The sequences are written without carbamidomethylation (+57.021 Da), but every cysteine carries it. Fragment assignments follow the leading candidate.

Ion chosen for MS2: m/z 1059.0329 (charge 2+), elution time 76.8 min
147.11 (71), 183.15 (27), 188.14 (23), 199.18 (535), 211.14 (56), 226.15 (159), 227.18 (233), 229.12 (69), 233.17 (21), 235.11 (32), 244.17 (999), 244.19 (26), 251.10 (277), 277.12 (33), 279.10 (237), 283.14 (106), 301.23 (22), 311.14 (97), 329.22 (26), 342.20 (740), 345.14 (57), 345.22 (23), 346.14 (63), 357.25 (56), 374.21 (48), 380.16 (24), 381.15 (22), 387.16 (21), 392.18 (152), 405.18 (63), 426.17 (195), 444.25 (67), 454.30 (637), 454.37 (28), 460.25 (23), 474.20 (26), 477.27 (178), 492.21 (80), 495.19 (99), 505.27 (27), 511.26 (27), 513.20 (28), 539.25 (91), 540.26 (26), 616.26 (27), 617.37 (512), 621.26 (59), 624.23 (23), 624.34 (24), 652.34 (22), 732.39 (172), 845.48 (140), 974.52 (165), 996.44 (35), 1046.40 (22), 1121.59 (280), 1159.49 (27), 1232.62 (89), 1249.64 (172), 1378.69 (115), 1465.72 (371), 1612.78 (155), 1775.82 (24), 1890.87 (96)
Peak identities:
y1: 147.11
y2: 244.17
y3: 357.25
y4: 454.30
y5: 617.37
y6: 732.39
y7: 845.48
y8: 974.52
y9: 1121.59
y10: 1249.64
y11: 1378.69
y12: 1465.72
y13: 1612.78
y15: 1890.87
b2: 227.18
b3: 342.20
b4: 505.27
b5: 652.34
y2-H2O: 226.15
y10-NH3: 1232.62
a2: 199.18
a4: 477.27
a5: 624.34
internal PL-CO: 183.15
internal PL: 211.14
internal ID: 229.12
internal FS: 235.11
internal DY-CO: 251.10
internal FE: 277.12
internal DY: 279.10
internal YF-CO: 283.14
internal YF: 311.14
internal SEQ: 345.14
internal IDY: 392.18
internal EQF: 405.18
internal DYF: 426.17
internal FSEQ: 492.21
internal DYFS: 513.20
internal IDYF: 539.25
Likeliest peptide: IIDYFSEQFEIDYPLPK
Match probability: 0.99
Modifications: none
Formula: C102H145N19O30
Calculated mass: 2116.0405 Da
Bonds covered: 15 of 16
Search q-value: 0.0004
Protein match: Leukotriene A-4 hydrolase homolog (SMACR_09169, A0A8S9A0X3)
Order not shown by the fragments: none

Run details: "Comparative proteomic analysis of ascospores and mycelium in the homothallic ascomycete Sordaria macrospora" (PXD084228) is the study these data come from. This one is from Sordaria macrospora. Sample details: genotype: wild type; medium: SWG medium. Digest: trypsin. Recorded with HCD fragmentation (instrument: Q Exactive HF).